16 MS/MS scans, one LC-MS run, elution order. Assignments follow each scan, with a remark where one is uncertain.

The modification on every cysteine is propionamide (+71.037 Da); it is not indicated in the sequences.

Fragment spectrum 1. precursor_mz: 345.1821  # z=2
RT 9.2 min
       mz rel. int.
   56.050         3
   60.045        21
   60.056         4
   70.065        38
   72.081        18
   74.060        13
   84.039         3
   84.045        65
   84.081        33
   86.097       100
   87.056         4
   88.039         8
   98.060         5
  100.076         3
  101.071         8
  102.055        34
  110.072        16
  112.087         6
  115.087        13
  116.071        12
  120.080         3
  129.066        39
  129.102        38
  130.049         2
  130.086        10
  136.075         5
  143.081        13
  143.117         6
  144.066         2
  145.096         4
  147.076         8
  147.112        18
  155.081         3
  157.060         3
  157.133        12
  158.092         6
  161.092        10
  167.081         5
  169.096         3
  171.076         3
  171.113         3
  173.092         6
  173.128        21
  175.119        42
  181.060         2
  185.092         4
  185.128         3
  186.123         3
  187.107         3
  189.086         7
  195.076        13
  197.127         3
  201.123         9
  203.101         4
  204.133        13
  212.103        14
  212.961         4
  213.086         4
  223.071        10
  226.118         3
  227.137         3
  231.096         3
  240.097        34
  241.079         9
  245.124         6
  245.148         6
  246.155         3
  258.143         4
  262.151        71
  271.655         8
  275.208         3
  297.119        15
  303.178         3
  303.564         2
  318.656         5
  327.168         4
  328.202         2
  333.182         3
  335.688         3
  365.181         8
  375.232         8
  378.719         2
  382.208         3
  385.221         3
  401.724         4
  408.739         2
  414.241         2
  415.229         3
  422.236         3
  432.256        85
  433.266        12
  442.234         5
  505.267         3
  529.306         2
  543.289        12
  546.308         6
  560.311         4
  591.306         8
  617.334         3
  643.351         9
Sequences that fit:
  EAGGSIR	0.50
Ions assigned:
60.045	imm(S)
84.045	imm(E-H2O)
86.097	imm(L/I)
102.055	a1
112.087	imm(R-NH3)
158.092	y1-NH3
173.092	a2
175.119	y1
240.097	b3-H2O
258.143	internal-GSI
271.655	y6-H2O++
297.119	b4-H2O
375.232	y3
414.241	y4-H2O
415.229	y4-NH3
432.256	y4
543.289	y6-NH3
560.311	y6

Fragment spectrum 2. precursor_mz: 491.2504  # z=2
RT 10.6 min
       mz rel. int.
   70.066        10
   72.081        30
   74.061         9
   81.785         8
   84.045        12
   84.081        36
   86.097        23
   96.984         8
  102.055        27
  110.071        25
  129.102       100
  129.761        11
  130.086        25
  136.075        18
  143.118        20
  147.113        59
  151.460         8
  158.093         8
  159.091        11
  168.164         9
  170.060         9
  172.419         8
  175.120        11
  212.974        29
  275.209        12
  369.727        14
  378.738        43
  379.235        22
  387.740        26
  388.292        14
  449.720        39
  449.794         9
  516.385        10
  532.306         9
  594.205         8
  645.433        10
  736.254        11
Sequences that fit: no confident match

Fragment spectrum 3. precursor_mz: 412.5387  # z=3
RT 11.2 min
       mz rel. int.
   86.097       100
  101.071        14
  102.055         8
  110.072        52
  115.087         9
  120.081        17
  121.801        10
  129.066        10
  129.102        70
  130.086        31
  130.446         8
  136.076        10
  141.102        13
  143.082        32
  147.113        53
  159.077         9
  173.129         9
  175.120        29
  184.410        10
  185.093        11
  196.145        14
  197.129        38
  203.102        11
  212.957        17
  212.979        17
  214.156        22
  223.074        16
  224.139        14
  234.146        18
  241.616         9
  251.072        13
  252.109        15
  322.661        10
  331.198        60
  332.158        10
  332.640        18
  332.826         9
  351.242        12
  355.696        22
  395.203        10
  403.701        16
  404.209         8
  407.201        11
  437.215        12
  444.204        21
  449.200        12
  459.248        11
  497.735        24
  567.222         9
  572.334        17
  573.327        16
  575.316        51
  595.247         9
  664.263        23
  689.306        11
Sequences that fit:
  QLPAHDQDPSK	0.95
Precursor error: +0.0 ppm
Ions assigned:
86.097	imm(L/I)
101.071	a1
110.072	imm(H)
129.102	y1-H2O
130.086	y1-NH3
147.113	y1
214.156	a2
224.139	b2-H2O
234.146	y2
322.661	b6-H2O++
331.198	y3
332.158	y9+++
444.204	b8-H2O++
449.200	y8++
497.735	y9++
689.306	y6

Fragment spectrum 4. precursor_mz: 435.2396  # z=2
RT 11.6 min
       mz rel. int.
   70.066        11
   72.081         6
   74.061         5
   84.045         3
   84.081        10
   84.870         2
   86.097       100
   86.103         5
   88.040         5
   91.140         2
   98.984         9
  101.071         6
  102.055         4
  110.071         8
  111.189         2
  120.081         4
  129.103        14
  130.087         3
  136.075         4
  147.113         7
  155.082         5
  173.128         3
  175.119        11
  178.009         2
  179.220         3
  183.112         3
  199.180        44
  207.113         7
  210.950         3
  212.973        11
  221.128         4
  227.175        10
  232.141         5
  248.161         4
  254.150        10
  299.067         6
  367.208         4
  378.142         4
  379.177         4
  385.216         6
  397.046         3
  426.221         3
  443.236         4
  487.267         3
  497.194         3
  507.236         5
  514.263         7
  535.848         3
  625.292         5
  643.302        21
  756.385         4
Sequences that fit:
  LLEEHTK	0.95
Precursor error: -0.9 ppm
Ions assigned:
74.061	imm(T)
84.045	imm(E-H2O)
84.081	imm(K-NH3)
86.097	imm(L/I)
102.055	imm(E)
110.071	imm(H)
129.103	y1-H2O
130.087	y1-NH3
147.113	y1
199.180	a2
227.175	b2
248.161	y2
367.208	y3-H2O
385.216	y3
514.263	y4
625.292	y5-H2O
643.302	y5
756.385	y6

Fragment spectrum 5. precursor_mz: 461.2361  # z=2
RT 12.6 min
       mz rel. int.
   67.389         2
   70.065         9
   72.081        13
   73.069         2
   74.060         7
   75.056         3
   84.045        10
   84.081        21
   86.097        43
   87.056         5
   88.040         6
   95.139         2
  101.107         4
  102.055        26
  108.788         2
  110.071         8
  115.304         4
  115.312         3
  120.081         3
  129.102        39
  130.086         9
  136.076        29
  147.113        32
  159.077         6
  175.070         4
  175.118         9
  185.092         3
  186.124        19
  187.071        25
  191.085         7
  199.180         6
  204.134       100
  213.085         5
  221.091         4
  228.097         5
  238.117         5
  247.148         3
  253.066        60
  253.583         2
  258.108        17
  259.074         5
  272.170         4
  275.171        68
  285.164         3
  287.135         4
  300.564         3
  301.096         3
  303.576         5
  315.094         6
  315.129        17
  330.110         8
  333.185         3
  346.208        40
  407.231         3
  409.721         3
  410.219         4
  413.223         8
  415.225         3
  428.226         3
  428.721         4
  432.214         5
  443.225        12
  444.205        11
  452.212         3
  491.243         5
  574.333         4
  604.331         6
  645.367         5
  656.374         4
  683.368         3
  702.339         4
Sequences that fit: none found

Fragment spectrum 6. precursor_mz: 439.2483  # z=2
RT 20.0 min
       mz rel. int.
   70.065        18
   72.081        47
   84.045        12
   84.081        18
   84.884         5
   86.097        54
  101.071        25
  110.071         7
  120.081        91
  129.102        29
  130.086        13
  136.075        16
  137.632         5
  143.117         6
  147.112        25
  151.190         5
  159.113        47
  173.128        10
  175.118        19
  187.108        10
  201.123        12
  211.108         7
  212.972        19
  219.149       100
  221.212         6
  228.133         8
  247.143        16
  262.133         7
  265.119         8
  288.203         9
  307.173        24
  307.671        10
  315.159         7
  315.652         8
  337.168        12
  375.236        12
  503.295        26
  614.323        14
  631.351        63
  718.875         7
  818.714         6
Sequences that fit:
  FVQQSIR	0.85
Precursor error: +0.3 ppm
Ions assigned:
72.081	imm(V)
84.045	imm(Q-NH3)
86.097	imm(L/I)
101.071	imm(Q)
120.081	imm(F)
173.128	internal-SI-CO
175.118	y1
201.123	internal-SI
219.149	a2
228.133	internal-VQ
247.143	b2
288.203	y2
307.173	y5-H2O++
307.671	y5-NH3++
375.236	y3
503.295	y4
614.323	y5-NH3
631.351	y5

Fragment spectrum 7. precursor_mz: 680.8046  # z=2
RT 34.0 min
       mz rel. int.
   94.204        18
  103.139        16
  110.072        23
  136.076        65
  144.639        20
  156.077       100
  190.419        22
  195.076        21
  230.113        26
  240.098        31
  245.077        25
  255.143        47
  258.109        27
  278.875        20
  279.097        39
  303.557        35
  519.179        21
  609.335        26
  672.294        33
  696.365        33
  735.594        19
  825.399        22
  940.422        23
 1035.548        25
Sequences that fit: no confident match

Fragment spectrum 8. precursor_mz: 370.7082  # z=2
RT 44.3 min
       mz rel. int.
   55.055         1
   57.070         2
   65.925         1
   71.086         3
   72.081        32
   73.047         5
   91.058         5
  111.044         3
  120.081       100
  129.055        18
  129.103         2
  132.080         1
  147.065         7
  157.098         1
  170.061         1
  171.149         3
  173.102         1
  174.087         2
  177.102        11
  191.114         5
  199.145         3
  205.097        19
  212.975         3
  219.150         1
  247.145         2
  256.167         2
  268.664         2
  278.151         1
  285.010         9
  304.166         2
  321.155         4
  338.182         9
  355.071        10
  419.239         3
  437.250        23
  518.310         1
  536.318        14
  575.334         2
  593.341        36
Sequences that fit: none found

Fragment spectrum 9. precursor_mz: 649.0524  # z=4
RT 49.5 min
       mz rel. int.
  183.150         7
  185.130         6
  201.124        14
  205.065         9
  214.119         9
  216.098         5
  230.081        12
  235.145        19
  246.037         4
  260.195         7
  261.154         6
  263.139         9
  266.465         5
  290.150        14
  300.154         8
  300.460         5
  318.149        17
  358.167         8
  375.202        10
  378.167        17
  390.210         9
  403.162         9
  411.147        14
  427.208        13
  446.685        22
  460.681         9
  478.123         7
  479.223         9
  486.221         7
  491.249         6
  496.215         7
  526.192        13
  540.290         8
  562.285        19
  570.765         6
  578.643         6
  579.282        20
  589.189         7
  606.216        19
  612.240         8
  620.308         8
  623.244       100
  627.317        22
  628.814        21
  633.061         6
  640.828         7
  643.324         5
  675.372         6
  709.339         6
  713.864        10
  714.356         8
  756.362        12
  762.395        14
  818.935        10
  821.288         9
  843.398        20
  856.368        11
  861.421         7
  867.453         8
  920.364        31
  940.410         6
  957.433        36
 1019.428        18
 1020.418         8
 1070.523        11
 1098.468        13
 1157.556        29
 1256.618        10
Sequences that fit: unknown

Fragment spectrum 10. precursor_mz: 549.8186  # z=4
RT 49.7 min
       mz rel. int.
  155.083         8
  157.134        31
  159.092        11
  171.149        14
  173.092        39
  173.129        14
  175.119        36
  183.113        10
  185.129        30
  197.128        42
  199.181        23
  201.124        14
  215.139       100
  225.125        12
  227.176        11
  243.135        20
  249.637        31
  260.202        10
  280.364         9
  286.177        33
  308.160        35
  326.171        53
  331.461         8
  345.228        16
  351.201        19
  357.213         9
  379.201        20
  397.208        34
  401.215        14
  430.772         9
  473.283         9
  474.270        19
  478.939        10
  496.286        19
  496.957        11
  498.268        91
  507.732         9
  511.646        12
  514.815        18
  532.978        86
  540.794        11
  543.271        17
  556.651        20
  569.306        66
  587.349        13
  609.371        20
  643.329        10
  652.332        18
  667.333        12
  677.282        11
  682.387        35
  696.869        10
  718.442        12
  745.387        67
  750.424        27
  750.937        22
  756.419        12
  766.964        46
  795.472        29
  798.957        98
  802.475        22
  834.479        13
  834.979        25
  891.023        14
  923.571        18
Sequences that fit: no peptide assigned

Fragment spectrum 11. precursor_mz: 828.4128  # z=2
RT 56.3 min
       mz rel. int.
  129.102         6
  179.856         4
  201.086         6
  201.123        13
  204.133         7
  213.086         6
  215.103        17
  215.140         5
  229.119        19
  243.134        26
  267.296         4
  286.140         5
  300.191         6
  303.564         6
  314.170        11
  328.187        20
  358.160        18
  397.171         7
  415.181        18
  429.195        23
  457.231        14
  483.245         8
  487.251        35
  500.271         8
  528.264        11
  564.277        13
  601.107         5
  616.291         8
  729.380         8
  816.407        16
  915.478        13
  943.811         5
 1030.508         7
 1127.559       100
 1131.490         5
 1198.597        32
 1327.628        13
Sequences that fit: unassigned
Some peaks fit a peptide that may have been co-isolated: VDIEAPDVSLEGPEGK (2+, m/z 827.91): y2 204.133, b2 215.103, b3 328.187, b4 457.231, y5 487.251, b5 528.264, y6 616.291, y7 729.380, y8 816.407, y9 915.478, y10 1030.508, y11 1127.559, y12 1198.597

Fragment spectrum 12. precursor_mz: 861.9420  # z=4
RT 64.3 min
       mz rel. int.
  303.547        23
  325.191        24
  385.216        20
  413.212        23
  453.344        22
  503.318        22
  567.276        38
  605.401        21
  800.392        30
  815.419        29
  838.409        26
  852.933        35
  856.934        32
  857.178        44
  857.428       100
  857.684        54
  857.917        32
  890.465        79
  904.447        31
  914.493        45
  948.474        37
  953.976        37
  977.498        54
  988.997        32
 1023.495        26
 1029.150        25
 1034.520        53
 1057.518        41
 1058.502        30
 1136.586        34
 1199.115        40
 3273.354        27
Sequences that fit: unknown

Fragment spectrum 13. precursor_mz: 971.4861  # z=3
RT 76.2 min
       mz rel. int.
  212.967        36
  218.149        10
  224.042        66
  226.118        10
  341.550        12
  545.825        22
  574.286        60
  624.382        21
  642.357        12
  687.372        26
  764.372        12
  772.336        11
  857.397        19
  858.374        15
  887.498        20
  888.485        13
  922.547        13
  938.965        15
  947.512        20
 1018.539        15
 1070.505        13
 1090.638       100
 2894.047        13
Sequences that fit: unknown

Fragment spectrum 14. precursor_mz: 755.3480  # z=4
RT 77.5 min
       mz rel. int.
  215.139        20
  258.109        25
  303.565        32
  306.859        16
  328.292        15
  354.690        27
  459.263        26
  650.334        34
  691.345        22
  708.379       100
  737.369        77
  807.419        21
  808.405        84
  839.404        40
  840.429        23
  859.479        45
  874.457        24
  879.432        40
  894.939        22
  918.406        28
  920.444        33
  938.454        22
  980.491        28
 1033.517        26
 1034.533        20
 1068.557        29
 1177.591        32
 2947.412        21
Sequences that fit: unidentified

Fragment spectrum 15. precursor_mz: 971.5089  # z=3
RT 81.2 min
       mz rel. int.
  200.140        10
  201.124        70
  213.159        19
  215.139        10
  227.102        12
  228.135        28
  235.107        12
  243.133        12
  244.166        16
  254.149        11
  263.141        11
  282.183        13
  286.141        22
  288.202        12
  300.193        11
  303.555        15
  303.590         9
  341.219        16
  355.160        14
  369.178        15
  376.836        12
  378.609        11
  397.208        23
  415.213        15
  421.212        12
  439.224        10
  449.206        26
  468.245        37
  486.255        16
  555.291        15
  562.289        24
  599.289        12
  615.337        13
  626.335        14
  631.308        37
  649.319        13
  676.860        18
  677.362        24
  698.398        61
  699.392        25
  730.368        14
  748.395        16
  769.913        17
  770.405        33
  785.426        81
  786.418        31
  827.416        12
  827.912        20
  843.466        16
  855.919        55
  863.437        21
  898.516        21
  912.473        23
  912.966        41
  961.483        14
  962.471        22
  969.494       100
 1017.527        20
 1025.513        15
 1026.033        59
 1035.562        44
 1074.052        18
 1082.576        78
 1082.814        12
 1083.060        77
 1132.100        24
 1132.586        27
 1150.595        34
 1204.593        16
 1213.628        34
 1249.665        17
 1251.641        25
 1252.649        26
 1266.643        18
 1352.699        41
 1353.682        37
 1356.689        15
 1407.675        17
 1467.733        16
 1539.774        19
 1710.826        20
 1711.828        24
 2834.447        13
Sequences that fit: unassigned

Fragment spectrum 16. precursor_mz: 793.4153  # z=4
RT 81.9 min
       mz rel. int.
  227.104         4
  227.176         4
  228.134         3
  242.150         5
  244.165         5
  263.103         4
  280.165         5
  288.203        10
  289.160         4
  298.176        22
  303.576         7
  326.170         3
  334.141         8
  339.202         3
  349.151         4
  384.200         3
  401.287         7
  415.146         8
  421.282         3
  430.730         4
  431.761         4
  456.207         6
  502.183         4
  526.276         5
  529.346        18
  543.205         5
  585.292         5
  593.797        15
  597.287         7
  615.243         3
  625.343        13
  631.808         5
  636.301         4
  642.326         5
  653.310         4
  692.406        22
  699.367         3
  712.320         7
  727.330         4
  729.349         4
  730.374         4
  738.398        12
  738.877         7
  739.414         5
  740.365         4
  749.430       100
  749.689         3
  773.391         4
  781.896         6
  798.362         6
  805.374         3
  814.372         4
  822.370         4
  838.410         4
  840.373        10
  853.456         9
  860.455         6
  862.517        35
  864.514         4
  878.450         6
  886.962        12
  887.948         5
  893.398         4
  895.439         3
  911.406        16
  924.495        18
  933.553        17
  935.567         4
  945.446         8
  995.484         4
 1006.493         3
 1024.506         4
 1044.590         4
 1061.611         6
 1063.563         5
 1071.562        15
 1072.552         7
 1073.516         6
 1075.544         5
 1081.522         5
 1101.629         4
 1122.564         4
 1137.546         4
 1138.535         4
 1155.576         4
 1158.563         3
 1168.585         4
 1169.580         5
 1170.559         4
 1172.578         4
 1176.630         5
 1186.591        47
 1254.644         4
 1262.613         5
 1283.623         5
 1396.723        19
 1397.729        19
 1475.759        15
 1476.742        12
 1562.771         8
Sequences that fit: unknown

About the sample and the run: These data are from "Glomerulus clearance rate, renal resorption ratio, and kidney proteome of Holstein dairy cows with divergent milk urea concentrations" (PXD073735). The sample derives from Bos taurus. Experimental condition: strain: German Holstein; material: kidney cortex and medulla; medium: total mixed ration, 15% crude protein. Peptides were produced with trypsin as the protease. The experiment used Q Exactive HF as its mass spectrometer.